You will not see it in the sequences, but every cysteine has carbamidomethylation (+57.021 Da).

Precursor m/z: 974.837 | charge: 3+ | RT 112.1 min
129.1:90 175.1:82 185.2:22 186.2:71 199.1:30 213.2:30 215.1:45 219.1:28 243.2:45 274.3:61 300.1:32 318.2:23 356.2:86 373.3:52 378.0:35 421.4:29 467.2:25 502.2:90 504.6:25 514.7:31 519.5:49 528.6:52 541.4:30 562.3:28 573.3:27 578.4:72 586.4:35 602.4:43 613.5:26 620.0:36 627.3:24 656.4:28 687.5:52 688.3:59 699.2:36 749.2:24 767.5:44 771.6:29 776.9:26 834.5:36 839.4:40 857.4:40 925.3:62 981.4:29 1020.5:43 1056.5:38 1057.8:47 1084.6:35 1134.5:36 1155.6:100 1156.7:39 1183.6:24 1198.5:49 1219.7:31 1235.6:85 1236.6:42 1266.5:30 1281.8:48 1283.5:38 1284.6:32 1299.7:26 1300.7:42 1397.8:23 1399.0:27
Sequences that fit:
#1 LGKPEELASMVIELITNSYM(+15.99)NAEVVR (high, 99%)
Mods: oxidation on M20; Molecular formula: C127H212N32O42S2; Theoretical neutral mass: 2921.4878 Da; Intensity explained: 34%; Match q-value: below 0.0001; Precursor neutral mass: 2921.489 Da; Order not fixed by the main ion series: L1-P4, E5-L7, A8-M10, I12-E13, S18-Y19
Peak annotations:
* 175.1 = y1
* 199.1 = b4^2
* 274.3 = y2
* 373.3 = y3
* 502.2 = y4
* 573.3 = y5
* 578.4 = b11^2
* 687.5 = y6
* 699.2 = b13^2
* 767.5 = b7
* 834.5 = y7
* 1056.5 = b10
* 1084.6 = y9
* 1155.6 = b11
* 1156.7 = b11 iso1
* 1198.5 = y10
* 1266.5 = b23-H2O^2
* 1299.7 = y11
* 1397.8 = b13

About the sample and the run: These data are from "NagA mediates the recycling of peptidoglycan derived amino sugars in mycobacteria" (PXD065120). The sample was taken from Mycolicibacterium smegmatis. Recorded for this sample: material: whole cells; medium: Middlebrook 7H9; time: mid-exponential phase (OD600 0.8); genotype: wild type. The peptides come from proteins digested with trypsin. The spectra were recorded on Orbitrap Fusion. Fragment masses are of low resolution, good to about 0.5 m/z.